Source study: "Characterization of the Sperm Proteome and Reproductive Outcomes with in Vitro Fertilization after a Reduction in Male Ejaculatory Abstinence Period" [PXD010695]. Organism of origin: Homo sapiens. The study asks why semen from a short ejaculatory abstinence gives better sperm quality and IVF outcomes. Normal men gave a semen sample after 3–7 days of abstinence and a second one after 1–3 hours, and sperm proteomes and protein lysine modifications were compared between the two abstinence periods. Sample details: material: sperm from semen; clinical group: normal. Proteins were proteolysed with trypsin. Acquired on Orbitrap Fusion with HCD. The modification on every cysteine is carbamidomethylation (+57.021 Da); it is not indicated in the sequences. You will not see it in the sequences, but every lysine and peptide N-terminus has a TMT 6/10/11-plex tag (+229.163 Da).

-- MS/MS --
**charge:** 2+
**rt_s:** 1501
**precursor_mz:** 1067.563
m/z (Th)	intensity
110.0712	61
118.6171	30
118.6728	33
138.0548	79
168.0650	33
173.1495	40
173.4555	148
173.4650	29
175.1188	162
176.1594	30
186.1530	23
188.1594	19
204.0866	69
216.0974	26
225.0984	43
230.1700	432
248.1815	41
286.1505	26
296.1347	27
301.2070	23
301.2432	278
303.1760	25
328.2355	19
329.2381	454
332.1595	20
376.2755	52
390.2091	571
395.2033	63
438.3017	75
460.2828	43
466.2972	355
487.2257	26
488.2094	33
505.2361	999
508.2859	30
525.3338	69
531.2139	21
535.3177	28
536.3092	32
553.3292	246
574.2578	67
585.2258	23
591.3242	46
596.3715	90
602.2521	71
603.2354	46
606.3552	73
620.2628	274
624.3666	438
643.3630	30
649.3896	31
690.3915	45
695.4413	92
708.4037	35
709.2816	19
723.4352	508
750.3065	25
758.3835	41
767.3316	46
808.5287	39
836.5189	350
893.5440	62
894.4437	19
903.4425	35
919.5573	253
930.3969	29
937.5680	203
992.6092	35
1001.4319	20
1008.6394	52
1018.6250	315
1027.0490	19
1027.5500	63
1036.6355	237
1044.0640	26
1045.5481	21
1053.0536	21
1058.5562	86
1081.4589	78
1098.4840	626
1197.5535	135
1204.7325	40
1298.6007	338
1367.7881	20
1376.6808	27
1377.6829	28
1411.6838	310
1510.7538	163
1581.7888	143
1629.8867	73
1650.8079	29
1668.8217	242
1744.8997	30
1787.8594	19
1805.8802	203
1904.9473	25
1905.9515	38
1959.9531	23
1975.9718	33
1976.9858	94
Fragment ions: 505.2361 is y4, 1098.4840 is y9, 390.2091 is y3, 723.4352 is b5, 329.2381 is b1, 624.3666 is b4, 230.1700 is tag ion, 466.2972 is b2, 836.5189 is b6, 1298.6007 is y11, 1018.6250 is b8-H2O, 1411.6838 is y12, 301.2432 is a1, 620.2628 is y5, 919.5573 is b7-H2O, 553.3292 is b3, 1668.8217 is y15, 1036.6355 is b8, 1805.8802 is y16, 937.5680 is b7, 1510.7538 is y13, 175.1188 is y1, 1581.7888 is y14, 1197.5535 is y10, 695.4413 is a5, 596.3715 is a4, 1058.5562 is parent-H2O++, 1081.4589 is y9-NH3, 438.3017 is a2, 1629.8867 is b13, 606.3552 is b4-H2O, 602.2521 is y5-H2O, 525.3338 is a3, 395.2033 is internal-HSAV, 110.0712 is immonium H, 1008.6394 is a8, 603.2354 is y5-NH3, 767.3316 is y6, 225.0984 is internal-HS, 1204.7325 is b10, 808.5287 is a6, 903.4425 is y16++, 488.2094 is y4-NH3, 1744.8997 is b14, 930.3969 is y7, 1650.8079 is y15-H2O, 535.3177 is b3-H2O, 296.1347 is internal-HSA, 286.1505 is y2-NH3, 216.0974 is internal-SQ, 487.2257 is y4-H2O, 750.3065 is y6-NH3, 303.1760 is y2, 332.1595 is internal-PAY, 1367.7881 is b11, 1001.4319 is y8, 894.4437 is y16-H2O++, 709.2816 is internal-PAYFN(deam)D, 1787.8594 is y16-H2O
Proposed sequence: VHSAVITVPAYFN(deam)DSQR
Assignment confidence: very high
Also possible: n/a
PTMs: deamidation on N13
Formula: C93[13C]4H149N24[15N]O29
Share of listed intensity explained: 86%
Cleavages seen: 16 of 16
From protein: Heat shock-related 70 kDa protein 2 (HSPA2, P54652)
Protein positions: 140-156
Organism: Homo sapiens
Precursor neutral mass: 2133.111 Da
Residues whose order the peaks leave open: none